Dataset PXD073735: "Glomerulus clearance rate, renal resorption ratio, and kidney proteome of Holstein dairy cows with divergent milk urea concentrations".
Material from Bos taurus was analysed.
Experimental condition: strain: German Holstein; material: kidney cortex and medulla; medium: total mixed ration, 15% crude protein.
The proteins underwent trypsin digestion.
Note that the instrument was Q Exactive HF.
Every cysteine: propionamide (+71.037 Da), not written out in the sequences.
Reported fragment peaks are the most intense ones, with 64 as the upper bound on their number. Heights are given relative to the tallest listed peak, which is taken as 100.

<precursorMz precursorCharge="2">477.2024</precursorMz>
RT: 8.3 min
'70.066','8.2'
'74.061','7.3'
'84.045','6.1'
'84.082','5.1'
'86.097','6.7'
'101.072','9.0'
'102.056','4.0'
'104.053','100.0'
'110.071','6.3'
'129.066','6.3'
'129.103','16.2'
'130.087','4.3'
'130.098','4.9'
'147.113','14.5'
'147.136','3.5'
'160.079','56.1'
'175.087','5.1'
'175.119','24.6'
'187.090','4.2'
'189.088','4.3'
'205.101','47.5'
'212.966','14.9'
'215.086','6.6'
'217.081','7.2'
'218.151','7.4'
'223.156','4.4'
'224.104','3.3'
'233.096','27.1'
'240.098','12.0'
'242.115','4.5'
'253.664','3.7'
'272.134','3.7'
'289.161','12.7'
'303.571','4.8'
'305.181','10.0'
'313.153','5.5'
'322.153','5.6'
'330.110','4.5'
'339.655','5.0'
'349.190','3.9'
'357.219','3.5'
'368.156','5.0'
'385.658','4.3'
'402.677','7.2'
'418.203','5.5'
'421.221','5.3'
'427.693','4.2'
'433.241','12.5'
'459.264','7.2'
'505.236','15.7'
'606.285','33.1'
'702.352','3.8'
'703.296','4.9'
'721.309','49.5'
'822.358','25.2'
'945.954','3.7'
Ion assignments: 175.119 y1 +R; 289.161 y2 +N; 418.203 y3 +E; 505.236 y4 +S; 606.285 y5 +T; 721.309 y6 +D; 822.358 y7 +T; 233.096 b2 +MT; 272.134 y2-17; 703.296 y6-18; 402.677 y7-18(2+); 215.086 b2-18; 330.110 b3-18; 205.101 a2; 189.088 TS internal; 217.081 TD internal; 74.061 immonium T; 84.045 immonium E-18; 102.056 immonium E; 104.053 immonium M
Possible sequences:
1) MTDTSENR (99%)
PTMs: none | Explained intensity: 58%